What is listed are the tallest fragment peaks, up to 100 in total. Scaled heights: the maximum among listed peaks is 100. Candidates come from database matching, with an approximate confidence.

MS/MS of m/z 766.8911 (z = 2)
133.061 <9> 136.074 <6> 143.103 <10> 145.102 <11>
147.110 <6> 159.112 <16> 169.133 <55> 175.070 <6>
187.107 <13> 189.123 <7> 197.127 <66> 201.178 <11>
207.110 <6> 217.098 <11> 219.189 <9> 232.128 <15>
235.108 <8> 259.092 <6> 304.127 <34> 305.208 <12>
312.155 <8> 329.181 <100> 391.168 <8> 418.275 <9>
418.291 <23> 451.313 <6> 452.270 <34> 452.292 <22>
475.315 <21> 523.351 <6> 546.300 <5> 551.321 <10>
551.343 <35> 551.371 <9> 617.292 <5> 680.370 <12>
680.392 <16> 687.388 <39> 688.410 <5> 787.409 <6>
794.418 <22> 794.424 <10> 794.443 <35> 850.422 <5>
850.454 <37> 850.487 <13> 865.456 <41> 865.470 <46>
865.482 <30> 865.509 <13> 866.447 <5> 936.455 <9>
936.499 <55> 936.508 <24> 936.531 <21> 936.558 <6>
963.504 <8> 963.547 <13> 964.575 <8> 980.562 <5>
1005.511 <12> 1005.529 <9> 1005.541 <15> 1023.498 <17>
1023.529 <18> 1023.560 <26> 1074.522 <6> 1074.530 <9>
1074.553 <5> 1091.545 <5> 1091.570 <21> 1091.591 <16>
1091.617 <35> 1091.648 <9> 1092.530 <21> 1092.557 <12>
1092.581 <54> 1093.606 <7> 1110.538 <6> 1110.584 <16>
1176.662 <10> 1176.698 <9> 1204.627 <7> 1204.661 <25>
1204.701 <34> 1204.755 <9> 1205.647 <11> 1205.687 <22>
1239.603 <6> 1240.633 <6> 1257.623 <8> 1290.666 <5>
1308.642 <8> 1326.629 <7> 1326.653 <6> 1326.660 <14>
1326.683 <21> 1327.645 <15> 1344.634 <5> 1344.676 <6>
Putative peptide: [iTRAQ8plex]-FVENAASSFSVA
Confidence in the match: 99%
Modifications: an iTRAQ 8-plex tag on the N-terminus
Formula: C62[13C]7H105N16[15N]O22
Bonds covered: 9 of 11
Protein: 23 kDa subunit of oxygen evolving system of photosystem II (Ahy_A07g031437, A0A445C3W5)
Residues: 248-259
Organism: Arachis hypogaea
Observed mass: 1531.768 Da
Assignments: 189.123: y(2), 523.351: a(2), 551.343: b(2), 680.392: b(3), 794.443: b(4), 865.470: b(5), 936.508: b(6), 1005.529: b(7)-H2O, 1023.529: b(7), 1092.557: b(8)-H2O, 1110.584: b(8), 1240.633: b(9)-NH3, 1257.623: b(9), 1326.660: b(10)-H2O, 1327.645: b(10)-NH3, 1344.676: b(10)

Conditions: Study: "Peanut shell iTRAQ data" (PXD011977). Species: Arachis hypogaea. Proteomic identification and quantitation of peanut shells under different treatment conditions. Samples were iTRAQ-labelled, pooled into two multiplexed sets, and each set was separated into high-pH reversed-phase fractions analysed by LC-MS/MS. iTRAQ-labelled peptides pooled, fractionated by high-pH (pH 9.8) reversed-phase HPLC on a Prominence system, fractions analysed on a TripleTOF 5600. Peptides were produced with trypsin as the protease. The peptides were measured on TripleTOF 5600.